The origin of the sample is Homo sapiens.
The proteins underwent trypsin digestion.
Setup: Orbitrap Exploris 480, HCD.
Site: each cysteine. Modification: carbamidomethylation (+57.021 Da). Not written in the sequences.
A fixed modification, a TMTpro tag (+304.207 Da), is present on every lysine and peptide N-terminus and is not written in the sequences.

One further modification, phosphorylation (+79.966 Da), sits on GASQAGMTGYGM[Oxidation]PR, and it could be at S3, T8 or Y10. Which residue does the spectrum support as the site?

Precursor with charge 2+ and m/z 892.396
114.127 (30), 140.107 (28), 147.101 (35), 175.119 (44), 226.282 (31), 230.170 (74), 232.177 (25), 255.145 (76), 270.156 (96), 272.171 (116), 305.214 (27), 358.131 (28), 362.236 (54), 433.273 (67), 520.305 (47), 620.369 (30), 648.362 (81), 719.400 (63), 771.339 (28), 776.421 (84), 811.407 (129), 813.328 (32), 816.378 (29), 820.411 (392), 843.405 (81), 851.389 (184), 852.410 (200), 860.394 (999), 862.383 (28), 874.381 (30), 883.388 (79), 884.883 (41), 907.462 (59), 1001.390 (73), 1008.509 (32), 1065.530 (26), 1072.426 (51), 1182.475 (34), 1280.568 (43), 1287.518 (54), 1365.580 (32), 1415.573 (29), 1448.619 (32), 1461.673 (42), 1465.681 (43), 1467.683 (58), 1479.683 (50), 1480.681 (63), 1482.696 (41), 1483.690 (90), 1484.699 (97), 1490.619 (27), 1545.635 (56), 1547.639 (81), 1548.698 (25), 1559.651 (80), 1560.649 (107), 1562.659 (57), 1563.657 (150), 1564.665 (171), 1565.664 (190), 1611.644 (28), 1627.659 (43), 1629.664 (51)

The modification is on Y10: GASQAGMTGY[Phospho]GM[Oxidation]PR. It is Y10, and not T8, that fits b8+ at 1008.509 and b9+ at 1065.530. Evidence: b4+ at 648.362, b5+ at 719.400 and b6+ at 776.421. Fits Y10. Does not fit S3.

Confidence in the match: confident
Interpreted peaks:
- y1+, 175.119
- y2-NH3+, 255.145
- y2+, 272.171
- whole tag, 305.214
- b1+, 362.236
- b2+, 433.273
- b3+, 520.305
- a4+, 620.369
- b4+, 648.362
- b5+, 719.400
- b6+, 776.421
- y7-CH4SO+, 813.328
- precursor-H3PO4++, 843.405
- precursor-CH4SO++, 860.394
- precursor-H2O++, 883.388
- b7+, 907.462
- y9-CH4SO+, 1001.390
- b8+, 1008.509
- b9+, 1065.530
- y10-CH4SO+, 1072.426
- y12-CH4SO+, 1287.518
- b11+, 1365.580
- b12-CH4SO+, 1448.619